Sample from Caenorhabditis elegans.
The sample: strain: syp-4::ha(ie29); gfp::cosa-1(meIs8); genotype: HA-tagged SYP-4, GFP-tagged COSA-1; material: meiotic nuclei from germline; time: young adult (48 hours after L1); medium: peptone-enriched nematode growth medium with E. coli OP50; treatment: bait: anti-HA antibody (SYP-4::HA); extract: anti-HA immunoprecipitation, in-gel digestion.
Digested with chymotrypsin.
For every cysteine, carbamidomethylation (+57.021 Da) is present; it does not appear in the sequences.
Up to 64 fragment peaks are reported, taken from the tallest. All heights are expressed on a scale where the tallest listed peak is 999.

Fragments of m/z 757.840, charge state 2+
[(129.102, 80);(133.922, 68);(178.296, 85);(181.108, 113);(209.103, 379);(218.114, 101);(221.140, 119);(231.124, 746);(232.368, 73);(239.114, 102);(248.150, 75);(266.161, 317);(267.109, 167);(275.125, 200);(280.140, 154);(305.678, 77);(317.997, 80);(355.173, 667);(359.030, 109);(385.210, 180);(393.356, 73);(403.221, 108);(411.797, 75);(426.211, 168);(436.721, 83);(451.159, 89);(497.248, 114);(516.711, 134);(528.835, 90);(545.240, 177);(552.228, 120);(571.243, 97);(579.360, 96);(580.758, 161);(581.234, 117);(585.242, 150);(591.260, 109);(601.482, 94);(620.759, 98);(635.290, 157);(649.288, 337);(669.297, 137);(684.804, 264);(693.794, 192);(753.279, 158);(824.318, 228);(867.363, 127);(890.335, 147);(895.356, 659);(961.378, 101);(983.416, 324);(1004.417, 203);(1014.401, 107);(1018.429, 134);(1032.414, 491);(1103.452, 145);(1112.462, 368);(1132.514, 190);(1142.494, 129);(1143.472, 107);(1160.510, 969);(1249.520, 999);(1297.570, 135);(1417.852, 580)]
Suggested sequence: KHHENEAGDAAHAQ [99%]
Backbone bonds with an ion: 10 of 13; Protein: KH domain-containing protein akap-1 (akap-1, Q09285); Position in protein: 461-474; Measured neutral mass: 1513.665 Da
Fragment assignments: 1249.520 = y12; 1160.510 = b11; 355.173 = y3; 209.103 = int. AH; 1112.462 = y11; 649.288 = b12(2+); 983.416 = y10; 266.161 = b2; 684.804 = b13(2+); 275.125 = int. HH; 693.794 = y13(2+); 1132.514 = a11; 385.210 = b3-H2O; 545.240 = b10(2+); 426.211 = y4; 267.109 = int. HE; 580.758 = b11(2+); 280.140 = int. AAH; 669.297 = y7; 1297.570 = b12; 1018.429 = b9; 1142.494 = b11-H2O; 497.248 = y5; 181.108 = int. AH-CO; 403.221 = b3; 239.114 = int. HE-CO; 218.114 = y2; 248.150 = b2-H2O